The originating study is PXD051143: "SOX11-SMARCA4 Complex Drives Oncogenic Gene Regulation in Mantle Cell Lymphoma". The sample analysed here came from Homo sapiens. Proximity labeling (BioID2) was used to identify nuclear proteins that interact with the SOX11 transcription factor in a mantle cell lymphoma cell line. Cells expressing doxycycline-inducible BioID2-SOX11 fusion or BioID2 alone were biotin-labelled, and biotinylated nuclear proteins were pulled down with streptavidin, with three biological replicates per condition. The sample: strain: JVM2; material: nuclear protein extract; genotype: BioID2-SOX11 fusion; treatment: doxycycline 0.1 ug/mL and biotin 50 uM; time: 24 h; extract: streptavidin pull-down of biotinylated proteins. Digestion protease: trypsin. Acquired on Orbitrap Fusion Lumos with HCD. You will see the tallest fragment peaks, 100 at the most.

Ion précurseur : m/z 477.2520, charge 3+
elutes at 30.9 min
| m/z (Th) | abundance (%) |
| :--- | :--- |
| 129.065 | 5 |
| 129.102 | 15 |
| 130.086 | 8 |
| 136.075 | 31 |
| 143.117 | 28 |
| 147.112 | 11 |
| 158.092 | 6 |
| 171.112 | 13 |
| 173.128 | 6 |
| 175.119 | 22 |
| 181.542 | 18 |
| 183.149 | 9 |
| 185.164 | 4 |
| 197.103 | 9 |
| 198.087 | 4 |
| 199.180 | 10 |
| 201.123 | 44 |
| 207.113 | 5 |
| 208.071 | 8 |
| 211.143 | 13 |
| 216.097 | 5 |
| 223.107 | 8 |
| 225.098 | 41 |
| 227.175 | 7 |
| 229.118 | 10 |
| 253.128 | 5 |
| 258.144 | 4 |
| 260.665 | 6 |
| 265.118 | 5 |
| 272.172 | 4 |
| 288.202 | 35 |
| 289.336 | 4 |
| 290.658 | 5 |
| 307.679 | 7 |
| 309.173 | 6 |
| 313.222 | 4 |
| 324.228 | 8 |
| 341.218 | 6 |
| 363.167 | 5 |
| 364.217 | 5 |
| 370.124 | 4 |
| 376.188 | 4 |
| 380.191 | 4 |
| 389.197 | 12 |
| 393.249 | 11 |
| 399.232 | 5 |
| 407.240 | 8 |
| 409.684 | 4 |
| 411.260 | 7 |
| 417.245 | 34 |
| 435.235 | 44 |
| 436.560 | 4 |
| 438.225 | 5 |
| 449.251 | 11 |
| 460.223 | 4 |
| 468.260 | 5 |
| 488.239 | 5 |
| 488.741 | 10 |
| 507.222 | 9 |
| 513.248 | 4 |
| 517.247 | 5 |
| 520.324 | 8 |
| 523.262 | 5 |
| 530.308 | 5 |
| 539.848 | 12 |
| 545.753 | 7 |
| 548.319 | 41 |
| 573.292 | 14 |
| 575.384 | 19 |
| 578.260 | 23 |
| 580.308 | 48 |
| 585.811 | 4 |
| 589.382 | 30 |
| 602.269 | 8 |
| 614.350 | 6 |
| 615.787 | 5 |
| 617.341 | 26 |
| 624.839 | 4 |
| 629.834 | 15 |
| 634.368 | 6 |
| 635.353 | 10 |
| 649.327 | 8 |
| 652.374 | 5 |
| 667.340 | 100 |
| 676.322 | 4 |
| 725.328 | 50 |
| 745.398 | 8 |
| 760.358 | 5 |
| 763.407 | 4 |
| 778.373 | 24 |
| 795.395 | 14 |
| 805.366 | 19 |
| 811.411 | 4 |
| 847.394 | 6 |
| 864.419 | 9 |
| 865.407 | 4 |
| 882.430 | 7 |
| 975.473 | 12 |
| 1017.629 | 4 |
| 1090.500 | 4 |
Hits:
1. SHPLLSQSYELR (prob. 0.99)
Modifications: none | Backbone bonds with an ion: 9 of 11 | Source protein: KAT8 regulatory NSL complex subunit 1 (KANSL1, Q7Z3B3) | Protein positions: 110-121
Peak identities:
136.075 → imm Y
158.092 → y1-NH3+
173.128 → internal LS-CO
175.119 → y1+
183.149 → internal PL-CO
197.103 → a2+
198.087 → internal SQ-H2O
199.180 → internal LL-CO
201.123 → internal LS
211.143 → internal PL
216.097 → internal SQ
225.098 → b2+
227.175 → internal LL
288.202 → y2+
290.658 → y4++
309.173 → b6-H2O++
324.228 → internal PLL
389.197 → y6-H2O++
399.232 → y3-H2O+
407.240 → a4+
411.260 → internal PLLS
417.245 → y3+
435.235 → b4+
520.324 → a5+
530.308 → b5-H2O+
548.319 → b5+
580.308 → y4+
617.341 → b6-H2O+
635.353 → b6+
649.327 → y5-H2O+
667.340 → y5+
745.398 → b7-H2O+
763.407 → b7+
778.373 → y6-NH3+
795.395 → y6+
864.419 → y7-H2O+
865.407 → y7-NH3+
882.430 → y7+